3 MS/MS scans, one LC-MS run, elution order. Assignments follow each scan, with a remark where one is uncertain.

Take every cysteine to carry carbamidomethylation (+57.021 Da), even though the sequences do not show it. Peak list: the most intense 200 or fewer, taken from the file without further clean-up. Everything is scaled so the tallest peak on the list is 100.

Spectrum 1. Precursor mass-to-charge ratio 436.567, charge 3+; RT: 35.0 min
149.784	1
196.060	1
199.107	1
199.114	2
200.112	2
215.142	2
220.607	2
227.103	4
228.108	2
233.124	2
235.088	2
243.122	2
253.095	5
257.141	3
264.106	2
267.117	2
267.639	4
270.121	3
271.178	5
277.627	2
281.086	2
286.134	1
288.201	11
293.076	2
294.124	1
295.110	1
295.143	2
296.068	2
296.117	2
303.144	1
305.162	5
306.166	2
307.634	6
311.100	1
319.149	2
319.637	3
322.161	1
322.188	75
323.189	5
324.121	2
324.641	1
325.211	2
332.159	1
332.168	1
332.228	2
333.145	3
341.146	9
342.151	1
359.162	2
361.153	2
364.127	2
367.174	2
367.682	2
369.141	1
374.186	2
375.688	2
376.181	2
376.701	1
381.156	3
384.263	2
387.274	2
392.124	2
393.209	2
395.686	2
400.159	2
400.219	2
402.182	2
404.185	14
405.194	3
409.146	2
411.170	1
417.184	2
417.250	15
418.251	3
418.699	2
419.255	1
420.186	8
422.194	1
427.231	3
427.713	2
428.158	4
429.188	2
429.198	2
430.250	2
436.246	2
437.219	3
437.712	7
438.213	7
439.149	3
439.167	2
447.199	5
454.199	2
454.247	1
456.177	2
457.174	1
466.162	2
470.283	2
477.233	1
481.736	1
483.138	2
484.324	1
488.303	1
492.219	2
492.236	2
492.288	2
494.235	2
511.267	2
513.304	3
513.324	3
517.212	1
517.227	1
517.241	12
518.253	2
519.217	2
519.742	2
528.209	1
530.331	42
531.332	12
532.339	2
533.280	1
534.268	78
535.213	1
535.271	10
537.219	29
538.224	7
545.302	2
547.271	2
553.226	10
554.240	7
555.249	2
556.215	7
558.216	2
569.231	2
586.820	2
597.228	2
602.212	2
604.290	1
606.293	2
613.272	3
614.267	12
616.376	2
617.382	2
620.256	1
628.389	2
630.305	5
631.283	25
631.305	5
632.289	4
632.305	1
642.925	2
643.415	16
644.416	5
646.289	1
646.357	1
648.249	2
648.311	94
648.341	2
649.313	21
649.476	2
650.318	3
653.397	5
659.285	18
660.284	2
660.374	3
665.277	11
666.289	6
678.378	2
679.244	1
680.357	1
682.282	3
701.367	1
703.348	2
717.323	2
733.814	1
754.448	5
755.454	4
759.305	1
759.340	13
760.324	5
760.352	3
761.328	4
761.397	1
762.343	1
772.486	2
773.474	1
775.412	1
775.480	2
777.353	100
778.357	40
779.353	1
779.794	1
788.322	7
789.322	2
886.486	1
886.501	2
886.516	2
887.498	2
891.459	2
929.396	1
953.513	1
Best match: HFHDQIIELR [0.95]
Annotated peaks:
* 257.14 = a2
* 271.18 = y2-NH3
* 288.20 = y2
* 333.15 = b5^2+
* 381.16 = internal HDQ
* 400.16 = internal FHD
* 400.22 = y3-NH3
* 404.19 = b3-H2O
* 417.25 = y3
* 418.25 = y3 isotope
* 419.26 = y3 2nd isotope
* 422.19 = b3
* 494.24 = internal HDQI
* 513.30 = y4-NH3
* 519.22 = b4-H2O
* 530.33 = y4
* 531.33 = y4 isotope
* 532.34 = y4 2nd isotope
* 537.22 = b4
* 538.22 = b4 isotope
* 643.42 = y5
* 644.42 = y5 isotope
* 648.25 = b5-NH3
* 665.28 = b5
* 754.45 = y6-NH3
* 755.45 = y6-NH3 isotope
* 886.50 = y7
* 887.50 = y7 isotope
* 891.46 = b7

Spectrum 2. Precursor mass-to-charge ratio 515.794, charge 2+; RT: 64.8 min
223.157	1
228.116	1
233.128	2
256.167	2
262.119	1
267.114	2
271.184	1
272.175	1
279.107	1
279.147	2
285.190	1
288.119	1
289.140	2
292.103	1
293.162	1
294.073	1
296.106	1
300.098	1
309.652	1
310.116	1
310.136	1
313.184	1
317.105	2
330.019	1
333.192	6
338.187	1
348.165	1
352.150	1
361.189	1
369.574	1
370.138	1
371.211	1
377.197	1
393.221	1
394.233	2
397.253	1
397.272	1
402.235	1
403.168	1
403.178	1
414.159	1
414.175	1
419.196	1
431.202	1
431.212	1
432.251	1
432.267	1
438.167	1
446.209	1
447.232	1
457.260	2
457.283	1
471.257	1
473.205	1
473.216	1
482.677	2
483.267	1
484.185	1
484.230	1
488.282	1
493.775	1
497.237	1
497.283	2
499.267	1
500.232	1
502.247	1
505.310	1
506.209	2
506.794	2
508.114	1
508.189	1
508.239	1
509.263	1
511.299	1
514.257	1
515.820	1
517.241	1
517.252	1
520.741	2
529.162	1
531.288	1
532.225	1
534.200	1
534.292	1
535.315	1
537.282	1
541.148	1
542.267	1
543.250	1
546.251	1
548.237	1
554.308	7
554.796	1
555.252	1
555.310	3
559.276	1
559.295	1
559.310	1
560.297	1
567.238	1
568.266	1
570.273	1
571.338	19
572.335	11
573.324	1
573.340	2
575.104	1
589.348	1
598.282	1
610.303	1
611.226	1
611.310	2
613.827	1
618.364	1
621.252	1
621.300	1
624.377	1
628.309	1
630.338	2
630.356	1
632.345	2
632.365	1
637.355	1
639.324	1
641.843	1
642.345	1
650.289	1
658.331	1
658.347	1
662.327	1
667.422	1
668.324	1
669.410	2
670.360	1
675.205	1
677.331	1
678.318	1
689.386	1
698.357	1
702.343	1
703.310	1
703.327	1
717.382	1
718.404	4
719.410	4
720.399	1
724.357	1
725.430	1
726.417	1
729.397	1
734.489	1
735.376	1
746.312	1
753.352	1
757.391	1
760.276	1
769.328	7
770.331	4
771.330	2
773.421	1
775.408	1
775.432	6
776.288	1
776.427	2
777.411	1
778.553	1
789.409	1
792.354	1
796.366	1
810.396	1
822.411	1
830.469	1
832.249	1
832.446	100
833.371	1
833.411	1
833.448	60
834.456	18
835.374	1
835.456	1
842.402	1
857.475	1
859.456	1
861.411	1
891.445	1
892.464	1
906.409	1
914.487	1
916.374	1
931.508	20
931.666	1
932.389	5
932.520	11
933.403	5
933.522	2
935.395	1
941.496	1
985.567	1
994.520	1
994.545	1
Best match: VVGGFPWIR [0.85] or something unlisted [0.15]
Annotated peaks:
* 256.17 = b3
* 262.12 = internal GGF
* 285.19 = a4
* 313.18 = b4
* 361.19 = internal VGGF
* 457.26 = y3-NH3
* 506.79 = precursor-H2O^2+
* 554.31 = y4-NH3
* 555.31 = y4-NH3 isotope
* 571.34 = y4
* 718.40 = y5
* 719.41 = y5 isotope
* 775.43 = y6
* 832.45 = y7
* 833.45 = y7 isotope
* 834.46 = y7 2nd isotope
* 835.46 = y7 3rd isotope
* 914.49 = y8-NH3
* 931.51 = y8
* 932.52 = y8 isotope
* 933.52 = y8 2nd isotope

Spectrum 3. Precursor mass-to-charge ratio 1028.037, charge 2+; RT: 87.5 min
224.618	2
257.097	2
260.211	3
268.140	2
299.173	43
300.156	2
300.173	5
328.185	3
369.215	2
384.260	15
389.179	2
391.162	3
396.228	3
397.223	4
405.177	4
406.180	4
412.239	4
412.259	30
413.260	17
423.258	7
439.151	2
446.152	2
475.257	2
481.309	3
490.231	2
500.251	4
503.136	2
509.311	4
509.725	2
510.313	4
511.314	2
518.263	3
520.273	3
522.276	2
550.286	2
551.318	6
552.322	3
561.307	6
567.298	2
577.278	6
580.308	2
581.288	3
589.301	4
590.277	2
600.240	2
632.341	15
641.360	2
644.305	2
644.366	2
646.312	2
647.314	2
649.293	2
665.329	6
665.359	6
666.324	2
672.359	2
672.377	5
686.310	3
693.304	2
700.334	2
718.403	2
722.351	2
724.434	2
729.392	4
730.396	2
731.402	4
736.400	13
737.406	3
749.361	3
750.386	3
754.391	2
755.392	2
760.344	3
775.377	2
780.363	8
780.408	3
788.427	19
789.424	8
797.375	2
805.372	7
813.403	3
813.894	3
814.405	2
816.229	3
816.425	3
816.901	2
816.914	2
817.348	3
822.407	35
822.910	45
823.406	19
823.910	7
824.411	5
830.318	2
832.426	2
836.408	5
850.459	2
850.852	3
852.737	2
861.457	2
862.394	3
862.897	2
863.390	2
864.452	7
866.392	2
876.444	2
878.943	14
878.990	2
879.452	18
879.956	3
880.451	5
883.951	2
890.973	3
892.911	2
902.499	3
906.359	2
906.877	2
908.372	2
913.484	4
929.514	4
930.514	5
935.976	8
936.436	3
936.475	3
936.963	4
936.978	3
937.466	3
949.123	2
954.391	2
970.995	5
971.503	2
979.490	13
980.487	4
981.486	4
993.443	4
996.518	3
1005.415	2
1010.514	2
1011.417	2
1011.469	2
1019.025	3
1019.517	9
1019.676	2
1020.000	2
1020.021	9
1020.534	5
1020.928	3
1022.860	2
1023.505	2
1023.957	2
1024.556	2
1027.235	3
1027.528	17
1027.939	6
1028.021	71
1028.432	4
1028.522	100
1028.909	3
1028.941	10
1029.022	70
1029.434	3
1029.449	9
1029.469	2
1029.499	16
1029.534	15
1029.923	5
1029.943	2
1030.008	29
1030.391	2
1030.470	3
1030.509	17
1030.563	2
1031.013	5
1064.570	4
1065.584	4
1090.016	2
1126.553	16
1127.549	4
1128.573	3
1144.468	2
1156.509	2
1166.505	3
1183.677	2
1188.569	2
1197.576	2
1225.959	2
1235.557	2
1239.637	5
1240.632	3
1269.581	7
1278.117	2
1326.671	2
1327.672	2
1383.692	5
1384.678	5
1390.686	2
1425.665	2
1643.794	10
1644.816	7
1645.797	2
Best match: none found

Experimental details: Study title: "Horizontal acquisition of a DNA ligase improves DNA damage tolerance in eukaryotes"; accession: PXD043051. Source species: Adineta vaga. Sample details: material: whole animal soluble protein extract. The proteins underwent trypsin digestion. Mass spectrometer used: timsTOF Pro.